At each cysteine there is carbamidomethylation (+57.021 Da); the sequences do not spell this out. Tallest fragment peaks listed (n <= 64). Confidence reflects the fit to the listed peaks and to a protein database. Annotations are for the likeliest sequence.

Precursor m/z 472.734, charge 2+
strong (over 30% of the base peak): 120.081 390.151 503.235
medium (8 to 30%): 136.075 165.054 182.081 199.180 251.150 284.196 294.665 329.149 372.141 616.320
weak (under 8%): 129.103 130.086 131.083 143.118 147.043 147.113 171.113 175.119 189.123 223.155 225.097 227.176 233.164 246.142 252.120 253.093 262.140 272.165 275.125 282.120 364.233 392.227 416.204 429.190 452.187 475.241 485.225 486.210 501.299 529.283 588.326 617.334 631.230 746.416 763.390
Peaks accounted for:
- imm F, 120.081
- imm Y, 136.075
- y1, 182.081
- internal LI-CO, 199.180
- internal HL-CO, 223.155
- a2, 225.097
- internal LI, 227.176
- internal HL, 251.150
- b4++, 252.120
- b2, 253.093
- internal HH, 275.125
- y2, 329.149
- internal HLI, 364.233
- b3-H2O, 372.141
- b3, 390.151
- a4, 475.241
- b4-H2O, 485.225
- b4, 503.235
- a5, 588.326
- b5, 616.320
- b6, 763.390
Peptide: DHHLIFY
Match probability: 0.95
Monoisotopic mass: 943.4552 Da | Intensity explained: 73% | Cleavages seen: 5 of 6 | From protein: Biotin carboxylase (lpg1829, Q5ZUG9) | Location: 574-580 | Protein's organism: Legionella pneumophila | Precursor neutral mass: 943.453 Da | Peptide ends: one end was not made by the enzyme | Stretches of unproven order: D1-H2

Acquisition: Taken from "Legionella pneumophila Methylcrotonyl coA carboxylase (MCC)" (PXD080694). Species listed for the study: Legionella pneumophila subsp. pneumophila and Legionella pneumophila subsp. pneumophila str. Philadelphia 1. Endogenous methylcrotonyl-CoA carboxylase from Legionella pneumophila was purified by affinity chromatography and resolved by SDS-PAGE. Excised gel bands were analysed by mass spectrometry to confirm the protein components identified in the cryo-EM structure. Experimental condition: strain: Philadelphia 1 (ATCC 33152); extract: StrepXT affinity purification, SDS-PAGE gel band. Proteins were proteolysed with trypsin. Instrument | Orbitrap Exploris 240.